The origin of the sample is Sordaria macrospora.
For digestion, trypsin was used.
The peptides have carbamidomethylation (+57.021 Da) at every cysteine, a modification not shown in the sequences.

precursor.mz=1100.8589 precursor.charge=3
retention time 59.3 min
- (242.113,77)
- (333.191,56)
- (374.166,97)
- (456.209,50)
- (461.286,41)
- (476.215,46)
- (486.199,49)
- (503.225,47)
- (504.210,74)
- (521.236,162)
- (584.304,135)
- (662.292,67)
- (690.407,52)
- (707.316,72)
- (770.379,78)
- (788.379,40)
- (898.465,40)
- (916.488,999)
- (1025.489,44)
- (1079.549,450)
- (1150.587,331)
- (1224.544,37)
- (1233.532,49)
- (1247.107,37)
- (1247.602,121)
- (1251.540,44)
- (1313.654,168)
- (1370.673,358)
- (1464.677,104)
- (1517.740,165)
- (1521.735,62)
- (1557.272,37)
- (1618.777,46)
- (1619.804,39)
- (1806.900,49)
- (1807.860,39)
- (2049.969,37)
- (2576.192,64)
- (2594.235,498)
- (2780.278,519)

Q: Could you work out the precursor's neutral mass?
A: Evaluating 3 × (m/z − 1.00728) gives 3299.555 Da.

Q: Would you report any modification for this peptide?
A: No modification to report.

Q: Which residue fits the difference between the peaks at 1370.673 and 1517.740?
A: The residue matching the gap of 147.067 is phenylalanine (F), residue mass 147.068.

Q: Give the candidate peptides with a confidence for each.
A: {"STANFWTSEQVKDSTTFGYAYPETQKWK": "99%"}

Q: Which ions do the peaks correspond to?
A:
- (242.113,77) b(3)-H2O
- (333.191,56) y(2)
- (374.166,97) b(4)
- (456.209,50) internal PETQ
- (461.286,41) y(3)
- (476.215,46) ?
- (486.199,49) ?
- (503.225,47) b(5)-H2O
- (504.210,74) b(5)-NH3
- (521.236,162) b(5)
- (584.304,135) internal PETQK
- (662.292,67) ?
- (690.407,52) ?
- (707.316,72) b(6)
- (770.379,78) internal PETQKW
- (788.379,40) ?
- (898.465,40) y(7)-H2O
- (916.488,999) y(7)
- (1025.489,44) y(17)²⁺
- (1079.549,450) y(8)
- (1150.587,331) y(9)
- (1224.544,37) ?
- (1233.532,49) b(11)-H2O
- (1247.107,37) y(21)²⁺
- (1247.602,121) ?
- (1251.540,44) ?
- (1313.654,168) y(10)
- (1370.673,358) y(11)
- (1464.677,104) ?
- (1517.740,165) y(12)
- (1521.735,62) ?
- (1557.272,37) ?
- (1618.777,46) y(13)
- (1619.804,39) ?
- (1806.900,49) ?
- (1807.860,39) ?
- (2049.969,37) y(17)
- (2576.192,64) y(22)-H2O
- (2594.235,498) y(22)
- (2780.278,519) y(23)

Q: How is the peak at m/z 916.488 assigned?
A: The m/z 916.488 peak is y(7), meaning the last 7 residues (PETQKWK), charge 1+.